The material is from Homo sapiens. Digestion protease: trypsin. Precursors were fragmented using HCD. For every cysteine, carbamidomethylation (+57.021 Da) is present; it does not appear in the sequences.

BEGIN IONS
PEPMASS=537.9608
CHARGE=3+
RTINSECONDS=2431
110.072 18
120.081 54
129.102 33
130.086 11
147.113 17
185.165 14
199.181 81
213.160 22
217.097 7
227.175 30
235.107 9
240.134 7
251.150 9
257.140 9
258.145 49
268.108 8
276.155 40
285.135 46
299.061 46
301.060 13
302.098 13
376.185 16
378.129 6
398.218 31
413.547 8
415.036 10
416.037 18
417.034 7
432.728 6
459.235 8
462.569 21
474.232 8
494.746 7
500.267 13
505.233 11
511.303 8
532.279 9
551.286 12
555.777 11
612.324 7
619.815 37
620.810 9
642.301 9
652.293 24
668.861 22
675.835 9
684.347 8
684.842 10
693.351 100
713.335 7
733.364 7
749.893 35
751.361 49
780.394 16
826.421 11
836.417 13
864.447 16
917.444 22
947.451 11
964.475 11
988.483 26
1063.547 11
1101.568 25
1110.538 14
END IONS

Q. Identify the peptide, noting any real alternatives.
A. LLFHLAHKFNDEK
Probability correct: 99%
Other candidates: none in contention

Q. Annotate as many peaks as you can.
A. 693.351 y_11++ | 199.181 a_2+ | 120.081 imm. F | 258.145 y_2-H2O+ | 285.135 internal-FH | 276.155 y_2+ | 619.815 y_10++ | 749.893 y_12++ | 129.102 y_1-H2O+ | 398.218 internal-LFH | 227.175 b_2+ | 988.483 y_8+ | 1101.568 y_9+ | 652.293 y_5+ | 668.861 b_11++ | 917.444 y_7+ | 462.569 y_11+++ | 110.072 imm. H | 147.113 y_1+ | 780.394 y_6+ | 500.267 y_12+++ | 551.286 y_9++ | 130.086 y_1-NH3+ | 684.842 y_11-NH3++ | 532.279 prec-NH3+++ | 251.150 internal-HL | 257.140 internal-FH-CO | 511.303 b_4+ | 684.347 y_11-H2O++ | 413.547 y_10+++ | 494.746 y_8++